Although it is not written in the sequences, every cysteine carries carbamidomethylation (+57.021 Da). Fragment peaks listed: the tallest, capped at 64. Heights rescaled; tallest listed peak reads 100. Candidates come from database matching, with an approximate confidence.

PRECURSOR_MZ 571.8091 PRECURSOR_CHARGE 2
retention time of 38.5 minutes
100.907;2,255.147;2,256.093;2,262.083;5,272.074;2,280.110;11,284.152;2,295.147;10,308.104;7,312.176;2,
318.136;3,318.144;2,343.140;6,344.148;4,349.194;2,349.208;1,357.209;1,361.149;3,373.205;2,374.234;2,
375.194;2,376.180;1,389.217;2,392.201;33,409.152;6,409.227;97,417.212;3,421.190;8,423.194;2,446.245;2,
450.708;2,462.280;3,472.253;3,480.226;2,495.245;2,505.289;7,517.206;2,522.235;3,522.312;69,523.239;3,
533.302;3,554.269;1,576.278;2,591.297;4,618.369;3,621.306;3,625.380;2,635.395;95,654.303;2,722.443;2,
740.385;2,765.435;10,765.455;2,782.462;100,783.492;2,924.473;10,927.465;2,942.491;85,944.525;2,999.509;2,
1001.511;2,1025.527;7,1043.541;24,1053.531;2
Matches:
* VTCFILPHR: 99%
PTMs: only the fixed ones
Calculated mass: 1141.6066 Da
Share of listed intensity explained: 86%
Bonds covered: 7 of 8
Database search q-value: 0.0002
Assigned peaks:
internal TC	262.083
internal CF-CO	280.110
y2-NH3	295.147
internal CF	308.104
y2	312.176
b3-H2O	343.140
b3	361.149
y3-NH3	392.201
internal TCF	409.152
y3	409.227
internal CFI	421.190
y4-NH3	505.289
internal TCFI	522.235
y4	522.312
y5-NH3	618.369
b5	621.306
y5	635.395
y6-NH3	765.435
y6	782.462
y7	942.491
y8-H2O	1025.527
y8	1043.541

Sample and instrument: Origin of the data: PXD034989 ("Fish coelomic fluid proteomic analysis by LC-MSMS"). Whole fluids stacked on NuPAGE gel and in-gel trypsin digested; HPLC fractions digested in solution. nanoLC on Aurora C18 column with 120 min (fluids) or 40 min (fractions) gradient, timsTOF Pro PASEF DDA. Protein digestion was performed with trypsin. Acquisition was done on timsTOF Pro.